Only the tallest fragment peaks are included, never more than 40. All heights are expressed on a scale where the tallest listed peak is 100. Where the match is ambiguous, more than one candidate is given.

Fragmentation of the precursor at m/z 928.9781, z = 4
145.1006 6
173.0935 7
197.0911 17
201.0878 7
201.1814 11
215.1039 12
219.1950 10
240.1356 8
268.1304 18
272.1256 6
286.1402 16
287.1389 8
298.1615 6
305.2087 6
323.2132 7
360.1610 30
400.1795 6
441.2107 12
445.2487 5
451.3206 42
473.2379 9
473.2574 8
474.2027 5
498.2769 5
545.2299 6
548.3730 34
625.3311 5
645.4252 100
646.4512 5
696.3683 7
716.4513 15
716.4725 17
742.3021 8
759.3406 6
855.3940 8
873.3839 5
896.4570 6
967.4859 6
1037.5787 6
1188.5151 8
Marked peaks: 451.3206 y(1), 548.3730 y(2), 645.4252 y(3), 323.2132 y(3)++, 716.4513 y(4), 215.1039 b(2), 286.1402 b(3), 400.1795 b(4), 759.3406 b(7), 197.0911 b(2)-H2O, 268.1304 b(3)-H2O, 742.3021 b(7)-NH3, 855.3940 b(8)-NH3, 967.4859 b(9)-H2O, 173.0935 TA internal, 201.0878 AE internal, 272.1256 AAE internal, 441.2107 PSQQ internal, 473.2379 PFDL internal, 474.2027 NPFD internal, 625.3311 PSQQLA internal
Potential peptides:
* (ac)-ATANPFDLLGDDAEDPSQQLAAAEAMAAAVAPPK(itraq8) (prob. 0.60)

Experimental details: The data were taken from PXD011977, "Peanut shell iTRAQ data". Organism: Arachis hypogaea. Digestion was done with trypsin. Acquired on TripleTOF 5600.